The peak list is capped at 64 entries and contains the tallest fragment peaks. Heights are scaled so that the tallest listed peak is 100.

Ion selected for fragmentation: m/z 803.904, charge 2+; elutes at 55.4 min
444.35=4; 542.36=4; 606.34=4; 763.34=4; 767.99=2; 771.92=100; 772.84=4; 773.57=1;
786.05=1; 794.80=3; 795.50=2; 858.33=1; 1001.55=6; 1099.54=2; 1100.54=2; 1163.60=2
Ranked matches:
- [TMT6plex]-VDQLSNDVNAM[Oxidation]R, 0.90
Mods: a TMT 6/10/11-plex tag on the N-terminus and oxidation on M11; Elemental formula: C62[13C]4H112N19[15N]O24S; Calculated monoisotopic mass: 1605.7984 Da; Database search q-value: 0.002; Neutral mass: 1605.793 Da; Residues whose order the peaks leave open: V1-D2, Q3-D7, V8-R12
Ion assignments:
* 1001.55 = b7
* 444.35 = b2
* 606.34 = y5
* 794.80 = precursor-H2O²⁺
* 1163.60 = y10

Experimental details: Protein digestion was performed with trypsin. MS2 spectra: CID, acquired on Orbitrap Fusion Lumos. Low-resolution MS/MS; allow 0.5 m/z on fragment masses.